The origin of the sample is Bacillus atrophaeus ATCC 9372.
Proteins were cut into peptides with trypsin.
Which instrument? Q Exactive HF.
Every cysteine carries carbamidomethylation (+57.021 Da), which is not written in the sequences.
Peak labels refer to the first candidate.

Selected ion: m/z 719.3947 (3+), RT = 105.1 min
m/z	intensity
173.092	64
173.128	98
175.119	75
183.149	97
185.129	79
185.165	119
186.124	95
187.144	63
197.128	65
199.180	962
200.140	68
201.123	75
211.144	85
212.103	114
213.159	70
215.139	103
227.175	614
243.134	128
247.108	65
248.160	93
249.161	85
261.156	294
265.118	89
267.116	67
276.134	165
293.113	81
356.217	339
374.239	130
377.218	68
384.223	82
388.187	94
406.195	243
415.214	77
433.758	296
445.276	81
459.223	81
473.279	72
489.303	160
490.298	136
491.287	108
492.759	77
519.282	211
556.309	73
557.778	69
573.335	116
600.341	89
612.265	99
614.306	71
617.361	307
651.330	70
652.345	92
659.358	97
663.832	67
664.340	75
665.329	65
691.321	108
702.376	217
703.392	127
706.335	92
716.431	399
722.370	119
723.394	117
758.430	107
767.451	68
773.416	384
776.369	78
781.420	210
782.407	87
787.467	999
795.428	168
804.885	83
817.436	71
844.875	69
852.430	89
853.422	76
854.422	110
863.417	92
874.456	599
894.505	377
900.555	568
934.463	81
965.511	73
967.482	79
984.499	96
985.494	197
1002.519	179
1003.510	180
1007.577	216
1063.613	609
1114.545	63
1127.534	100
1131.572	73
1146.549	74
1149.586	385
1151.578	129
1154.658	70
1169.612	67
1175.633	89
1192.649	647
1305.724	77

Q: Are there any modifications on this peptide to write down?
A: None to report.

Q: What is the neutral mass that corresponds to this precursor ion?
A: The expression (m/z − 1.00728) × 3 evaluates to 2155.162 Da.

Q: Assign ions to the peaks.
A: y3 +GGK 261.156, y4 +L 374.239, y5 +A 445.276, y6 +Q 573.335, y7 +E 702.376, y8 +A 773.416, y9 +T 874.456, y10 +Q 1002.519, y11 +F 1149.586, b2 +VP 197.128, b7 781.420, b8 +L 894.505, b9 +I 1007.577, b10 +F 1154.658, y2-H2O 186.124, y6-NH3 556.309, y10-H2O 984.499, y10-NH3 985.494, y10-H2O 2+ 492.759, y11-H2O 1131.572, b6-H2O 664.340, b6-NH3 665.329

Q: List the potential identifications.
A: VPNKENVLIFQTAEQALGGK, probability 0.99

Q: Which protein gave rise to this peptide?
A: AdaA (BATR1942_18495, A0ABM5M378), residues 45 to 64.